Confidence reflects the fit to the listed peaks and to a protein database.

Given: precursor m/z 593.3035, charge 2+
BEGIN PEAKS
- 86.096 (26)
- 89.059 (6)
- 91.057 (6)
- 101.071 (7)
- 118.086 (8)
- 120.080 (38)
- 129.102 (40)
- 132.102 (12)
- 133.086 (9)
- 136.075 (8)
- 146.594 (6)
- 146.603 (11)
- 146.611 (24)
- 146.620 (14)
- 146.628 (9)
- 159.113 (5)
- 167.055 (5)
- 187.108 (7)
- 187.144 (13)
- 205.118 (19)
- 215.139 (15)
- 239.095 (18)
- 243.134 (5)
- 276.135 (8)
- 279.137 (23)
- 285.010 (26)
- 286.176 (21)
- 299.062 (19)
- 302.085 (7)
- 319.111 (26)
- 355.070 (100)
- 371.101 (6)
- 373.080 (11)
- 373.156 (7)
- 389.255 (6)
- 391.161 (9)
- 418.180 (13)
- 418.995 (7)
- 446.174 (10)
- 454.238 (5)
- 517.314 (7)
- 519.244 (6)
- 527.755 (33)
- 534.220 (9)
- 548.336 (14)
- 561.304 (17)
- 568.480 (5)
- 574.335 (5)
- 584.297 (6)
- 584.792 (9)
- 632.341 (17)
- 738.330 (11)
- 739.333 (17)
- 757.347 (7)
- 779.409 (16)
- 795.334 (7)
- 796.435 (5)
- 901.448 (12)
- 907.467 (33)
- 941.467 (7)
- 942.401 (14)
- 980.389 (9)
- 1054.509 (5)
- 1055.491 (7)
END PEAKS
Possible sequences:
  KLFQDFQM[Oxidation]L [99%]
Modified residues: oxidation on M8
Formula: C55H84N12O15S
Theoretical neutral mass: 1184.5900 Da
Mass error: +2.1 ppm
Share of listed intensity explained: 33%
Bonds covered: 6 of 8
Source protein: Transcriptional regulator ATRX (ATRX, P46100)
Residues: 1871-1879
Protein's organism: Homo sapiens
Measured neutral mass: 1184.592 Da
Order not shown by the fragments: K1-F3
Assigned peaks:
86.10	immonium L/I
101.07	immonium Q
120.08	immonium F
132.10	y(1)
215.14	y(2)-CH4SO
279.14	y(2)
389.26	b(3)
391.16	int. FQD
454.24	b(7)++
517.31	b(4)
519.24	b(8)-NH3++
527.76	b(8)++
561.30	precursor-CH4SO++
584.30	precursor-H2O++
584.79	precursor-NH3++
632.34	b(5)
779.41	b(6)
907.47	b(7)
1054.51	b(8)

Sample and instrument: The sample originates from Homo sapiens. Recorded for this sample: run type: fraction series; strain: SK-N-MC expressing HLA-A*02:01; material: cells; health: Ewing sarcoma; treatment: interferon gamma; dose: 100 IU/mL; time: 24 h; extract: HLA class I peptides (bb7.2 immunoprecipitation); fraction: 5. The workflow contained no protease digestion step. Fragment spectra were generated by HCD and measured on Orbitrap Fusion.